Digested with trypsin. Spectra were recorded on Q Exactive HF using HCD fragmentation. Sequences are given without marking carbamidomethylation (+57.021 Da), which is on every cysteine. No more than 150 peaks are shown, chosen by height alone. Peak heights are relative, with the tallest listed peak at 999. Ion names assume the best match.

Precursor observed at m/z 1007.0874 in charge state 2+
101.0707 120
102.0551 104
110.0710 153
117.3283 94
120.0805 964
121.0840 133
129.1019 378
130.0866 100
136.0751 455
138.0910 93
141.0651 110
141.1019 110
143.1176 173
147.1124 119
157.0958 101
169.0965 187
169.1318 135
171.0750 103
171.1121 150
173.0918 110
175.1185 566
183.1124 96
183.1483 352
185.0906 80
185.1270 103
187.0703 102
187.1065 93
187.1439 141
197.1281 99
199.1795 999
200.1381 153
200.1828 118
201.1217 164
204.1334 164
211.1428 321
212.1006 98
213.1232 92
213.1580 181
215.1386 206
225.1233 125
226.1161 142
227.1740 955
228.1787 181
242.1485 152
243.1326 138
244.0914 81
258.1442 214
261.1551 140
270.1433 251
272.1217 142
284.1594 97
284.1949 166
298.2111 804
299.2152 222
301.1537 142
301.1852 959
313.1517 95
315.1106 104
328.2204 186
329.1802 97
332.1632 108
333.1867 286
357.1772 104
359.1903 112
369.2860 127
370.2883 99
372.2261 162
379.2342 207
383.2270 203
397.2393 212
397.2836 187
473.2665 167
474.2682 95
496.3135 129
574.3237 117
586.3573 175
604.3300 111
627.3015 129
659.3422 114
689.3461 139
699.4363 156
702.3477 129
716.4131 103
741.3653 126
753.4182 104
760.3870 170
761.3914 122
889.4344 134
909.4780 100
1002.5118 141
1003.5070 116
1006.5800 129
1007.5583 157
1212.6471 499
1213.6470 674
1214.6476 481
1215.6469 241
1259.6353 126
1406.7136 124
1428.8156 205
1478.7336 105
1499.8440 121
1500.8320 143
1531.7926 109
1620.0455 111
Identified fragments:
y1 +K	147.1124
y2 +G	204.1334
y3 +P	301.1852
y4 +A	372.2261
y5 +T	473.2665
y6 +L	586.3573
y7 +L	699.4363
y14	1428.8156
y15 +A	1499.8440
b2 +II	227.1740
b3 +T	328.2204
y1-H2O	129.1019
y1-NH3	130.0866
y2-NH3	187.1065
y3-NH3	284.1594
b4-H2O	397.2393
b5-H2O	496.3135
b8-H2O	753.4182
a2	199.1795
int(APG)	226.1161
int(VAA)	242.1485
int(SVA)	258.1442
int(TAP)	270.1433
int(ALV)	284.1949
int(SVAA)	329.1802
int(IM[Oxidation]A)	332.1632
int(VAAD)	357.1772
int(TSVA)	359.1903
int(LTAP)	383.2270
a2 iso1	200.1828
b2 iso1	228.1787
y5 iso1	474.2682
Proposed peptide: IITSVAADIM[Oxidation]ALVLLTAPGK
Reliability: 99%
Modifications: oxidation on M10
Bonds covered: 11 of 19
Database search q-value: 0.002
Measured neutral mass: 2012.160 Da